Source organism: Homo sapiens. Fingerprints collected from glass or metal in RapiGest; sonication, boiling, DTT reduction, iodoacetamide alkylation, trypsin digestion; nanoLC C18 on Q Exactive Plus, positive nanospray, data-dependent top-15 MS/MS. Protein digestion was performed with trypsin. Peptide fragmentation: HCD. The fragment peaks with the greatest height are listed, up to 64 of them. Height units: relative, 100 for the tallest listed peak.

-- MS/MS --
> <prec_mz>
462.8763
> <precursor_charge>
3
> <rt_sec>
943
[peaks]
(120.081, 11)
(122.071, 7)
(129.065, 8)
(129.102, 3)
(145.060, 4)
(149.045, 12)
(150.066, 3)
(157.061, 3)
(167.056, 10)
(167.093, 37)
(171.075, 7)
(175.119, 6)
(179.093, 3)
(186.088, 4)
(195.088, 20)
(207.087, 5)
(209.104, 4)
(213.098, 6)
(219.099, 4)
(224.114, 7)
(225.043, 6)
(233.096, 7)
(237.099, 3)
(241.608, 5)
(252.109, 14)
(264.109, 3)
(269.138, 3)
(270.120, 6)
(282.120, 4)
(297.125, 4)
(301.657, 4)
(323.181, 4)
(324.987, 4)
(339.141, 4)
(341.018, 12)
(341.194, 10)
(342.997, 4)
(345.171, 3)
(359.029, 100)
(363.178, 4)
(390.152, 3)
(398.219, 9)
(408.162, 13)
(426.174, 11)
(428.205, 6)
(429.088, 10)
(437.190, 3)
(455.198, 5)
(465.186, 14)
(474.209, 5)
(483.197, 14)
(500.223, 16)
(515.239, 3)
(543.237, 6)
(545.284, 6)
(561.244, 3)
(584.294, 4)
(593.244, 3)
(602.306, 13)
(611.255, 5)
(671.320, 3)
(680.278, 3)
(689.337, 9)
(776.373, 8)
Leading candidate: HGSGSGQSSGFGH[Carbamidomethyl]K
Match confidence: medium, 70%
What each peak is: 120.08 immonium F, 129.10 y1-H2O, 145.06 GS internal, 167.09 a2, 186.09 GQ internal, 195.09 b2, 224.11 GH[Carbamidomethyl]-CO internal, 233.10 b6-H2O 2+, 252.11 GH[Carbamidomethyl] internal, 264.11 b3-H2O, 282.12 b3, 297.13 b7-H2O 2+, 301.66 y5 2+, 323.18 y2-H2O, 339.14 b4, 341.19 y2, 345.17 y6 2+, 398.22 y3, 408.16 b5-H2O, 426.17 b5, 455.20 a6, 465.19 b6-H2O, 483.20 b6, 545.28 y4, 593.24 b7-H2O, 602.31 y5, 611.26 b7, 671.32 y6-H2O, 680.28 b8-H2O, 689.34 y6, 776.37 y7